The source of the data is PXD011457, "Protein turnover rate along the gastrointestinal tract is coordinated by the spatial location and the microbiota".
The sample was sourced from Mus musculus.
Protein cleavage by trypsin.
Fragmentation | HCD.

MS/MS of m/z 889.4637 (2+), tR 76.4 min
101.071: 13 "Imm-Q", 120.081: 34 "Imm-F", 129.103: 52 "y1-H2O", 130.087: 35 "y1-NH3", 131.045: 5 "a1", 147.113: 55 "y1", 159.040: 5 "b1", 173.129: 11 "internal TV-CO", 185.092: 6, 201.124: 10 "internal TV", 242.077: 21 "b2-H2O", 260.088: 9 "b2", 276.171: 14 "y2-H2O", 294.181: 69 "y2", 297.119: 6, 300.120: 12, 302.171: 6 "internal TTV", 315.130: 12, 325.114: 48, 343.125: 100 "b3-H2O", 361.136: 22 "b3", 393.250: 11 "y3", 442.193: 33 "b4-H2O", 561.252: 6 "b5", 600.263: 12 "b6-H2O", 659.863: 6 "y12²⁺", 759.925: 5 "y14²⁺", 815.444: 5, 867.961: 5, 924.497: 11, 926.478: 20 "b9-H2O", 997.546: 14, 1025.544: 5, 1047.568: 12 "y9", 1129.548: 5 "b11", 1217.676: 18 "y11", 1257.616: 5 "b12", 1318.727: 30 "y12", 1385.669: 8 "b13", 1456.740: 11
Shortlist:
1) [Carbamyl]-DTTVTGLGRGQQQVFK - fairly high
Mods: carbamylation on the N-terminus | Formula: C75H124N24O26 | Error: +0.6 ppm | Bonds covered: 11 of 15 | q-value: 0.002 | Protein's organism: Mus musculus | Observed mass: 1776.913 Da